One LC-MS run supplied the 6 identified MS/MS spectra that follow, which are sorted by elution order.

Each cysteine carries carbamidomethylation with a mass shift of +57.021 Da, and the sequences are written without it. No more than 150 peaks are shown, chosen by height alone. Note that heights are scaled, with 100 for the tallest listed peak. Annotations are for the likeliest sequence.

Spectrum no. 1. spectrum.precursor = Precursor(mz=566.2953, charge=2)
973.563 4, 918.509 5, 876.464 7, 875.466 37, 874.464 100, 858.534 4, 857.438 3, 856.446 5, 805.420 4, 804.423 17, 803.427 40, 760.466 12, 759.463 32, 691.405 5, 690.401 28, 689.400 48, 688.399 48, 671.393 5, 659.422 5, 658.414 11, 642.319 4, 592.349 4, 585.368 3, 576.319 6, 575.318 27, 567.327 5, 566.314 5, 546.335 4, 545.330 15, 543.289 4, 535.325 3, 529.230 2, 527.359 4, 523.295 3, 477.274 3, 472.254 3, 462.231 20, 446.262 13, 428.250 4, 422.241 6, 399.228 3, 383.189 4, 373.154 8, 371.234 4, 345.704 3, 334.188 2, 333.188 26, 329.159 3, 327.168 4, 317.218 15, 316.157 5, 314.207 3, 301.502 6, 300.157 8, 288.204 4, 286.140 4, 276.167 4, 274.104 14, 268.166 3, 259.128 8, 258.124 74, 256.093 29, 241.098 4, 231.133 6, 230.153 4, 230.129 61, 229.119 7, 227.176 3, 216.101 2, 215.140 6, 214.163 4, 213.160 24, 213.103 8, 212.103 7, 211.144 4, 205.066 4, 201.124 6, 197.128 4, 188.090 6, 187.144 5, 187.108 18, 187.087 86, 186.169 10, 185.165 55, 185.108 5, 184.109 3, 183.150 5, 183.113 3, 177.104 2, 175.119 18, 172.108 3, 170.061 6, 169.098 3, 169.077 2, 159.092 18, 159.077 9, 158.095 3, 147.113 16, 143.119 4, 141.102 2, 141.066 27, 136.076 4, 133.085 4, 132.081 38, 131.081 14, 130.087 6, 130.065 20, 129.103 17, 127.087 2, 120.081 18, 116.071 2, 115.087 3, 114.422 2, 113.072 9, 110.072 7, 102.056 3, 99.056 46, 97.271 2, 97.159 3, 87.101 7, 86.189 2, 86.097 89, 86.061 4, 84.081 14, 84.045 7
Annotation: 175.119 -> y1; 276.167 -> y2; 333.188 -> y3; 462.231 -> y4; 575.318 -> y5; 688.399 -> y6; 803.427 -> y7; 874.464 -> y8; 258.124 -> b2; 329.159 -> b3; 158.095 -> y1-NH3; 856.446 -> y8-H2O; 857.438 -> y8-NH3; 230.129 -> a2; 300.157 -> int. ADL; 84.045 -> immonium E-H2O; 86.097 -> immonium L/I; 102.056 -> immonium E; 159.092 -> immonium W; 87.101 -> immonium L/I iso1; 231.133 -> a2 iso1; 259.128 -> b2 iso1; 334.188 -> y3 iso1; 576.319 -> y5 iso1; 875.466 -> y8 iso1; 876.464 -> y8 iso2
Peptide call: AWADLLEGTR (firm)
PTMs: none | Share of listed intensity explained: 40%
Likely also present: IVIDPGLGFAK, 2+, precursor 565.34. Ions: 147.113 -> y1; 213.160 -> b2; 422.241 -> y4; 535.325 -> y5; 592.349 -> y6; 689.400 -> y7; 804.423 -> y8

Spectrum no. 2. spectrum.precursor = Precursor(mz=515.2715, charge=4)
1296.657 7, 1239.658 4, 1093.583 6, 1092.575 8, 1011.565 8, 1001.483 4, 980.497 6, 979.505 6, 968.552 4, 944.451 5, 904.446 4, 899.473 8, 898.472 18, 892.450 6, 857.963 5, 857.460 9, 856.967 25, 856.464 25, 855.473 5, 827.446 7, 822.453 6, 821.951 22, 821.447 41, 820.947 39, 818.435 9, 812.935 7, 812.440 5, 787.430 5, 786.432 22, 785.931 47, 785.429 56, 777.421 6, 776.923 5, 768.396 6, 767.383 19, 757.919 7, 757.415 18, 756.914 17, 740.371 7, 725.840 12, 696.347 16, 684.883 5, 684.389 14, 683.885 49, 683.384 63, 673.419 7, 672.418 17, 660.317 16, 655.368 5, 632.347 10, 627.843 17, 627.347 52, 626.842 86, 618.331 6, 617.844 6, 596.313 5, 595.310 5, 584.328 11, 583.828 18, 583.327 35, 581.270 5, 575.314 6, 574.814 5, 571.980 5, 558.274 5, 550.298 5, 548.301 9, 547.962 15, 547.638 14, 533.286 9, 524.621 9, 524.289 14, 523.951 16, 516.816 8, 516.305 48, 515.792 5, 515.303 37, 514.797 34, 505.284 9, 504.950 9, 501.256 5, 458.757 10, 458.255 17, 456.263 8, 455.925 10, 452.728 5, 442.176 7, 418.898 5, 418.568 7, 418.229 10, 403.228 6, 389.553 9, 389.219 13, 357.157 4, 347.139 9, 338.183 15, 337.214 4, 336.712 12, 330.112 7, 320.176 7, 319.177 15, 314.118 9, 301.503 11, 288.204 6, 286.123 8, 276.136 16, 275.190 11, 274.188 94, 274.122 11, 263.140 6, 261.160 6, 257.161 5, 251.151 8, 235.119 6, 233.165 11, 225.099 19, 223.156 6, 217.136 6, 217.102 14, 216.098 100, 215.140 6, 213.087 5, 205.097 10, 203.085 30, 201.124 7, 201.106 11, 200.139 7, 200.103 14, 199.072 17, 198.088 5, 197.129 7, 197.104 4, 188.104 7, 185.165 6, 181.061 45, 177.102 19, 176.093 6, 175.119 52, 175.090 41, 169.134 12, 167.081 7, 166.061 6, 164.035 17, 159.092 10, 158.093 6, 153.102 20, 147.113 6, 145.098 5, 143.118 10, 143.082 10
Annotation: 175.119 -> y1; 274.188 -> y2; 403.228 -> y3; 672.418 -> y5; 336.712 -> y5++; 458.255 -> y8++; 583.327 -> y10++; 389.219 -> y10+++; 626.842 -> y11++; 418.229 -> y11+++; 683.384 -> y12++; 455.925 -> y12+++; 756.914 -> y13++; 504.950 -> y13+++; 785.429 -> y14++; 523.951 -> y14+++; 820.947 -> y15++; 547.638 -> y15+++; 856.464 -> y16++; 216.098 -> b2; 347.139 -> b3; 158.093 -> y1-NH3; 257.161 -> y2-NH3; 827.446 -> y7-NH3; 898.472 -> y8-NH3; 1011.565 -> y9-NH3; 574.814 -> y10-NH3++; 617.844 -> y11-H2O++; 618.331 -> y11-NH3++; 776.923 -> y14-NH3++; 812.440 -> y15-NH3++; 198.088 -> b2-H2O; 199.072 -> b2-NH3; 330.112 -> b3-NH3; 188.104 -> a2; 143.082 -> int. AA; 175.090 -> int. MA-CO; 177.102 -> int. GF-CO; 197.104 -> int. SH-CO; 200.103 -> int. AAG; 201.124 -> int. LS; 203.085 -> int. MA; 205.097 -> int. GF; 223.156 -> int. HL-CO; 225.099 -> int. SH; 233.165 -> int. FL-CO; 251.151 -> int. HL; 261.160 -> int. FL; 274.122 -> int. MAA; 276.136 -> int. AGF; 338.183 -> int. LSH; 176.093 -> int. MA-CO iso1; 217.102 -> b2 iso1; 275.190 -> y2 iso1; 337.214 -> y5++ iso1; 389.553 -> y10+++ iso1; 456.263 -> y12+++ iso1; 458.757 -> y8++ iso1; 505.284 -> y13+++ iso1; 524.289 -> y14+++ iso1; 524.621 -> y14+++ iso2; 575.314 -> y10-NH3++ iso1; 583.828 -> y10++ iso1; 584.328 -> y10++ iso2; 627.347 -> y11++ iso1; 673.419 -> y5 iso1; 683.885 -> y12++ iso1; 684.389 -> y12++ iso2; 757.415 -> y13++ iso1; 757.919 -> y13++ iso2; 777.421 -> y14-NH3++ iso1; 785.931 -> y14++ iso1; 786.432 -> y14++ iso2; 812.935 -> y15-NH3++ iso1; 821.447 -> y15++ iso1; 821.951 -> y15++ iso2; 822.453 -> y15++ iso3; 856.967 -> y16++ iso1; 899.473 -> y8-NH3 iso1
Peptide call: SQMAAGFLSHLAGDRIEVR (firm)
PTMs: none | Share of listed intensity explained: 68%

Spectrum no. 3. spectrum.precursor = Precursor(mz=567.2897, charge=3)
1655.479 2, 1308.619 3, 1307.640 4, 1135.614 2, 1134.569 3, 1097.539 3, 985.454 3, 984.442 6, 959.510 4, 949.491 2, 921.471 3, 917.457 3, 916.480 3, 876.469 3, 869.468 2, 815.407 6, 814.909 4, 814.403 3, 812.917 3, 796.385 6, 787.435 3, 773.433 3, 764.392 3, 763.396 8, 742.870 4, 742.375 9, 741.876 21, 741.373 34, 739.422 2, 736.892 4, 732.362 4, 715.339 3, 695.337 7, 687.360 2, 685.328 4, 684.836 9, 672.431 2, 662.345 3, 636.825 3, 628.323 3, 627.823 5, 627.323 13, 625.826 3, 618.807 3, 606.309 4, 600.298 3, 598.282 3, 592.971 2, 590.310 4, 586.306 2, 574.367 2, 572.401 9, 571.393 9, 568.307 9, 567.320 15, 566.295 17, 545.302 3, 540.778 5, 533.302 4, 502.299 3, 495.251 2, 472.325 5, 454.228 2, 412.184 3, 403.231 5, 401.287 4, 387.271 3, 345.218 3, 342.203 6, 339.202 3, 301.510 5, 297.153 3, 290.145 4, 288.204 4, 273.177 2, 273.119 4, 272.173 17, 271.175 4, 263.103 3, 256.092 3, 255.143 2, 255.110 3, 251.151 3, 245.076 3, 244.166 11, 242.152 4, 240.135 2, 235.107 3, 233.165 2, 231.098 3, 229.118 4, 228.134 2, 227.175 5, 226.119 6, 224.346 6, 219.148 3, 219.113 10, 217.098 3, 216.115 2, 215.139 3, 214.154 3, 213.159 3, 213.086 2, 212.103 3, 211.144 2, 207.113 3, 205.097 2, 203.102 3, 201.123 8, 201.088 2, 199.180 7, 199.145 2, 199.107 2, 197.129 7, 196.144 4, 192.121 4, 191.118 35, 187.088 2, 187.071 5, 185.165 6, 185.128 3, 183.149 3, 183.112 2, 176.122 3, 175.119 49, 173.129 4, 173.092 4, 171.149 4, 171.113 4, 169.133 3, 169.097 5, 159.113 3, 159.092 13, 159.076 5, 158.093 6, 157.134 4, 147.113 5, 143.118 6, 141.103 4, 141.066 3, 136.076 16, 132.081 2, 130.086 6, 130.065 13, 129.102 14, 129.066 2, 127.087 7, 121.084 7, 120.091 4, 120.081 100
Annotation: 175.119 -> y1; 290.145 -> y2; 403.231 -> y3; 695.337 -> y5; 796.385 -> y6; 984.442 -> y8; 1097.539 -> y9; 627.323 -> y10++; 684.836 -> y11++; 741.373 -> y12++; 814.909 -> y13++; 219.113 -> b2; 773.433 -> b7; 1134.569 -> b10; 158.093 -> y1-NH3; 273.119 -> y2-NH3; 618.807 -> y10-NH3++; 732.362 -> y12-H2O++; 586.306 -> b5-NH3; 191.118 -> a2; 143.118 -> int. LG-CO; 171.113 -> int. LG; 201.123 -> int. LD-CO; 203.102 -> int. TE-CO; 213.086 -> int. TE-H2O; 229.118 -> int. LD; 231.098 -> int. TE; 120.081 -> immonium F; 136.076 -> immonium Y; 121.084 -> immonium F iso1; 176.122 -> y1 iso1; 192.121 -> a2 iso1; 627.823 -> y10++ iso1; 628.323 -> y10++ iso2; 741.876 -> y12++ iso1; 742.375 -> y12++ iso2; 742.870 -> y12++ iso3; 815.407 -> y13++ iso1; 985.454 -> y8 iso1
Peptide call: AFLDRLGMTEYLDR (firm)
PTMs: none | Share of listed intensity explained: 47%

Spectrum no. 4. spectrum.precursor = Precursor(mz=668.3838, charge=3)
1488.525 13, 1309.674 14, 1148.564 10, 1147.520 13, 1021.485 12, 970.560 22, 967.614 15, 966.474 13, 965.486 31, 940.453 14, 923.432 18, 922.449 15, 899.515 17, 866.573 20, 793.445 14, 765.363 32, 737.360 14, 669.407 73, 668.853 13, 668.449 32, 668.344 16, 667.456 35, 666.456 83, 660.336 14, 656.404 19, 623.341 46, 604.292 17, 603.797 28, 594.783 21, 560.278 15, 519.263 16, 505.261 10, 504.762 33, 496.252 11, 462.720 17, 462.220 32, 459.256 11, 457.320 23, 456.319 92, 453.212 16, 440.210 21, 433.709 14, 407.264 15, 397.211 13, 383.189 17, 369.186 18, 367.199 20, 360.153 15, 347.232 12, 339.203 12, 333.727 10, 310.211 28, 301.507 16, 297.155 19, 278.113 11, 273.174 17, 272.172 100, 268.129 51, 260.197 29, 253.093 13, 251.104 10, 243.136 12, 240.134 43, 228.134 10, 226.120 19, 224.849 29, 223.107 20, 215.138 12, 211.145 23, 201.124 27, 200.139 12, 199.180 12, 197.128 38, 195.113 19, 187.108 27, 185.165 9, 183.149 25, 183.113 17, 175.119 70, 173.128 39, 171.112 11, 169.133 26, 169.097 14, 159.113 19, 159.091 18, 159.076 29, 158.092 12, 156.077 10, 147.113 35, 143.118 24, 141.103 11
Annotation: 147.113 -> y1; 260.197 -> y2; 456.319 -> y4; 666.456 -> y6; 333.727 -> y6++; 866.573 -> y8; 967.614 -> y9; 765.363 -> b7; 383.189 -> b7++; 433.709 -> b8++; 923.432 -> b9; 462.220 -> b9++; 453.212 -> b9-H2O++; 560.278 -> b11-H2O++; 603.797 -> b12-H2O++; 660.336 -> b13-H2O++; 159.076 -> a2; 310.211 -> int. LPV; 407.264 -> int. PLPV; 457.320 -> y4 iso1; 462.720 -> b9++ iso1; 667.456 -> y6 iso1
Peptide call: DADGRLHTGITSIPLPVLK (firm)
PTMs: none | Share of listed intensity explained: 29%
Likely also present: VSVLDHGMTVGDGIFETVK, 3+, precursor 668.68. Ions: 187.108 -> b2; 347.232 -> y3; 623.341 -> y5; 793.445 -> y7; 940.453 -> b9

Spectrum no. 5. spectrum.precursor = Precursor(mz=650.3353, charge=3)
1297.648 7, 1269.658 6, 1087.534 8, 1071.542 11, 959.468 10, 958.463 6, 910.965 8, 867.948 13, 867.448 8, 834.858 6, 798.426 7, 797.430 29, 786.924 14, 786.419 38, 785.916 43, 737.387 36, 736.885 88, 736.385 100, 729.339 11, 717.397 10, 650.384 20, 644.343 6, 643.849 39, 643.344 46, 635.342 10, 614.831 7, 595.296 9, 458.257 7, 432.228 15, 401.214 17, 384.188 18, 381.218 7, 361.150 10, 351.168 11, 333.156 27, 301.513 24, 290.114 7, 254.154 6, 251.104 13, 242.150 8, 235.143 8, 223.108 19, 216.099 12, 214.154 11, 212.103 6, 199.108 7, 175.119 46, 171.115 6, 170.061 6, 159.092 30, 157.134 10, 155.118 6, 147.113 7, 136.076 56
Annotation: 175.119 -> y1; 401.214 -> y3; 797.430 -> y6; 614.831 -> y9++; 643.344 -> y10++; 736.385 -> y11++; 785.916 -> y12++; 867.448 -> y13++; 910.965 -> y14++; 216.099 -> b3; 384.188 -> y3-NH3; 361.150 -> b4-H2O; 223.108 -> int. SY-CO; 251.104 -> int. SY; 333.156 -> int. GFQ; 136.076 -> immonium Y; 159.092 -> immonium W; 643.849 -> y10++ iso1; 736.885 -> y11++ iso1; 737.387 -> y11++ iso2; 786.419 -> y12++ iso1; 786.924 -> y12++ iso2; 867.948 -> y13++ iso1
Peptide call: AGSYVWGFQRPWIPER (firm)
PTMs: none | Share of listed intensity explained: 72%

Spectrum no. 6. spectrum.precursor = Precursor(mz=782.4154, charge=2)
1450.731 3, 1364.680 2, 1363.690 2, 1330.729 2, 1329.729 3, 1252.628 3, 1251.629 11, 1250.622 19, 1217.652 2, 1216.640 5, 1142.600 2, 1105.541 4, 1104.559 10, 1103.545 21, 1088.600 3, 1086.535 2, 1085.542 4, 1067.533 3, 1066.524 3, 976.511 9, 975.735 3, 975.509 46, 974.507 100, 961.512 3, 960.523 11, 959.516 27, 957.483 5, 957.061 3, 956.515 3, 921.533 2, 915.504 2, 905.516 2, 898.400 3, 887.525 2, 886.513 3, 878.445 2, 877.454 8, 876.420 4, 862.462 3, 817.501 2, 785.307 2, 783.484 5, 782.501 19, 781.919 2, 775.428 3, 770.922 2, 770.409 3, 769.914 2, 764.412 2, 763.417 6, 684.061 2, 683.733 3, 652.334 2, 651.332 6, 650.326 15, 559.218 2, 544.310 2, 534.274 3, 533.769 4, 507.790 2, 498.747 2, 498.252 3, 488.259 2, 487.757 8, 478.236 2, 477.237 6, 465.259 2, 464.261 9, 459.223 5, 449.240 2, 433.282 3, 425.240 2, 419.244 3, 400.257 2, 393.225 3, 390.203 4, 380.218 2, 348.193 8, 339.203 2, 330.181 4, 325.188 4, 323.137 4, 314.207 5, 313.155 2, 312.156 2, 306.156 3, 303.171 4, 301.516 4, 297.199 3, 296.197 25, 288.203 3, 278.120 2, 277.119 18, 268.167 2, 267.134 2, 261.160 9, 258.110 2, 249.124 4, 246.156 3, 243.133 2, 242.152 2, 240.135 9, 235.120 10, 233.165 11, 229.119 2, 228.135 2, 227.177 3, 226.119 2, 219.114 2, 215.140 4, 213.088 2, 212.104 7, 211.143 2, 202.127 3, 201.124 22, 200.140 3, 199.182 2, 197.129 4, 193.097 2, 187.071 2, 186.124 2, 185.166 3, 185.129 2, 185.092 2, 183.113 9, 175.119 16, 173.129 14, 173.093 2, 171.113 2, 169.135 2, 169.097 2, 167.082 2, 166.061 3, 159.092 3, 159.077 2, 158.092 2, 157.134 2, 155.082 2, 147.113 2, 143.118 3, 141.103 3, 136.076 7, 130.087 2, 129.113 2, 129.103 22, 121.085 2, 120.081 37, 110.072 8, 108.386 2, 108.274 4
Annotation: 175.119 -> y1; 246.156 -> y2; 393.225 -> y3; 464.261 -> y4; 650.326 -> y6; 763.417 -> y7; 877.454 -> y8; 974.507 -> y9; 487.757 -> y9++; 1103.545 -> y10; 1250.622 -> y11; 1363.690 -> y12; 1450.731 -> y13; 201.124 -> b2; 314.207 -> b3; 158.092 -> y1-NH3; 957.483 -> y9-NH3; 1085.542 -> y10-H2O; 183.113 -> b2-H2O; 296.197 -> b3-H2O; 173.129 -> a2; 143.118 -> int. LG-CO; 159.077 -> int. GE-CO; 171.113 -> int. LG; 187.071 -> int. GE; 200.140 -> int. NL-CO; 212.104 -> int. PN; 219.114 -> int. AF; 228.135 -> int. NL; 233.165 -> int. LF-CO; 249.124 -> int. FE-CO; 258.110 -> int. GEA; 261.160 -> int. LF; 277.119 -> int. FE; 325.188 -> int. PNL; 330.181 -> int. SLF-H2O; 348.193 -> int. SLF; 390.203 -> int. LFE; 477.237 -> int. SLFE; 120.081 -> immonium F; 129.113 -> immonium R; 121.085 -> immonium F iso1; 202.127 -> b2 iso1; 278.120 -> int. FE iso1; 297.199 -> b3-H2O iso1; 478.236 -> int. SLFE iso1; 488.259 -> y9++ iso1; 651.332 -> y6 iso1; 652.334 -> y6 iso2; 975.509 -> y9 iso1; 976.511 -> y9 iso2; 1251.629 -> y11 iso1; 1252.628 -> y11 iso2
Peptide call: ISLFEPNLGEAFAR (firm)
PTMs: none | Share of listed intensity explained: 60%

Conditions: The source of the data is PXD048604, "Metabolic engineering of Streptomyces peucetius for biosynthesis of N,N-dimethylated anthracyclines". The analysed material came from Streptomyces peucetius subsp. caesius. Biomass lysed in SDS buffer, chloroform-methanol precipitation, RapiGest, DTT/iodoacetamide, trypsin digestion, StageTip C18 desalting; nanoLC (HSS T3 C18) on Q Exactive HF, positive DDA, MaxQuant LFQ. Proteolytic enzyme: trypsin. Mass spectrometer: Q Exactive HF. Fragmentation method: HCD.